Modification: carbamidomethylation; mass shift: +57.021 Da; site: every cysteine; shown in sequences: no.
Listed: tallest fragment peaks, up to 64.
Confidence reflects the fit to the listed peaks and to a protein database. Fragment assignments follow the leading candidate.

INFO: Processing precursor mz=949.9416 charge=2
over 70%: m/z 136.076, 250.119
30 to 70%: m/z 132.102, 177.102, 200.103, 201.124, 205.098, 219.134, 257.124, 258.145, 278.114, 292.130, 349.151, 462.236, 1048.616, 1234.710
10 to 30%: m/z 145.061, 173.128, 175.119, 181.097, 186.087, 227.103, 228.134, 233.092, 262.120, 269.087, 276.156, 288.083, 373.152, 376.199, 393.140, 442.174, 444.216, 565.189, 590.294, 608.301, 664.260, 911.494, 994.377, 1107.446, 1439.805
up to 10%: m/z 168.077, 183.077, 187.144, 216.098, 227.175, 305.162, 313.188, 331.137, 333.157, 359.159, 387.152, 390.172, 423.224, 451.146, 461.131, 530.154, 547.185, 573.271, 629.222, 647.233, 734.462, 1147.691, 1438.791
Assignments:
- 132.102: y1
- 136.076: imm. Y
- 145.061: internal GS
- 177.102: internal GF-CO
- 186.087: internal QG
- 200.103: internal AQ
- 201.124: y2-H2O
- 205.098: internal GF
- 216.098: internal QS
- 219.134: y2
- 227.175: internal IL
- 228.134: internal VQ
- 250.119: a2
- 257.124: internal AQG
- 258.145: y3-H2O
- 262.120: internal GFG
- 276.156: y3
- 278.114: b2
- 288.083: internal DGD
- 292.130: internal FGS
- 313.188: internal LAQ
- 333.157: internal QGF
- 349.151: internal GFGS
- 387.152: internal DGDV
- 393.140: b3
- 423.224: y4
- 451.146: internal YDGD
- 462.236: y5-H2O
- 565.189: b5
- 590.294: y6-H2O
- 608.301: y6
- 647.233: b6-NH3
- 664.260: b6
- 994.377: b9
Suggested sequence: NYDGDVQSDILAQGFGSL - almost certain
PTMs: none
Elemental formula: C82H123N21O31
Theoretical neutral mass: 1897.8694 Da
Error: -0.4 ppm
Bond coverage: 10 of 17
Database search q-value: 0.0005
Protein match: Isocitrate dehydrogenase [NADP], mitochondrial (Idh2, P54071)
Taxon: Mus musculus
Observed mass: 1897.869 Da
Cleavage: one end was not made by the enzyme
Stretches of unproven order: N1-Y2, G4-D5, Q7-D9, I10-A12, Q13-G14

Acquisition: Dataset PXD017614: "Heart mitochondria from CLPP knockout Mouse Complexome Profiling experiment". The sample comes from Mus musculus. Proteolysis: trypsin. Recorded on Q Exactive. Processing: isotope clusters collapsed and converted to charge 1; other peaks left as measured.